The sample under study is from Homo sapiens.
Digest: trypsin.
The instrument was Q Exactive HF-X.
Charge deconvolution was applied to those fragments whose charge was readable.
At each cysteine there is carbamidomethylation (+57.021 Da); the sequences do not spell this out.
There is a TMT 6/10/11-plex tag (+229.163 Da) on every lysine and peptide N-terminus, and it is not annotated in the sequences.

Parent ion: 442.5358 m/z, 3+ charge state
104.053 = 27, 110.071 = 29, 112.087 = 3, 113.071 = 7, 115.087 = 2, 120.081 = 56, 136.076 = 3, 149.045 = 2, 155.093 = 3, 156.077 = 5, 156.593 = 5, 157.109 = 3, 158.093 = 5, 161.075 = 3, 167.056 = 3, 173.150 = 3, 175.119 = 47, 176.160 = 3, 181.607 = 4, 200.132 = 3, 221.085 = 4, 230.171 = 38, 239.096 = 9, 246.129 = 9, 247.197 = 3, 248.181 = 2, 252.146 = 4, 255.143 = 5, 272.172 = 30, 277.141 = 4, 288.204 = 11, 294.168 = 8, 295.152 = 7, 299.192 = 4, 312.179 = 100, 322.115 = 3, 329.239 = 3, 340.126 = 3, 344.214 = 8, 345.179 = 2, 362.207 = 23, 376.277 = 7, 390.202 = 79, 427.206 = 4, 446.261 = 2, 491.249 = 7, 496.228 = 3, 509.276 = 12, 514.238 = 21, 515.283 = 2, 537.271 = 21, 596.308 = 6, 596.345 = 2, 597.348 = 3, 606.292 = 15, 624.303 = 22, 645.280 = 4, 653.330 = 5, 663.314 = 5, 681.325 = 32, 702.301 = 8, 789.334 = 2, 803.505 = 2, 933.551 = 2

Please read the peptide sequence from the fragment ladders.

For precursor m/z 442.5358 and charge 3+: neutral mass 1324.586 Da.

Starting from water plus a proton (19.018), the y series reads from the C-terminus:
y1 175.119: +156.101 = R
y2 312.179: +137.060 = H
y3 427.206: +115.027 = D
y4 514.238: +87.032 = S
y5 645.280: +131.042 = M
y6 702.301: +57.021 = G
y7 789.334: +87.033 = S
From the final y ion to the full peptide (MH+): 536.26 = a gap (could be C(+57.02) + F, after taking off the terminal +229.16, in either order)

For the b series, read from the N-terminus and start from a proton (1.007):
b1 390.202: +389.195 = C(+57.02) with the terminal +229.16
b2 537.271: +147.069 = F
b3 624.303: +87.032 = S
b4 681.325: +57.022 = G

Result: CFSGMSDHR, 1324.586 Da (calculated).

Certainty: near certain, 99%
Annotation: imm(M) = 104.053, imm(H) = 110.071, imm(R-NH3) = 112.087, imm(F) = 120.081, y2++ = 156.593, y1-H2O = 157.109, y1-NH3 = 158.093, y1 = 175.119, intact tag = 230.171, y2-H2O = 294.168, y2-NH3 = 295.152, y2 = 312.179, SDH-H2O internal = 322.115, SDH internal = 340.126, a1 = 362.207, b1 = 390.202, y3 = 427.206, y4-H2O = 496.228, a2 = 509.276, y4 = 514.238, b2 = 537.271, a3 = 596.308, b3-H2O = 606.292, b3 = 624.303, y5 = 645.280, a4 = 653.330, b4-H2O = 663.314, b4 = 681.325, y6 = 702.301, y7 = 789.334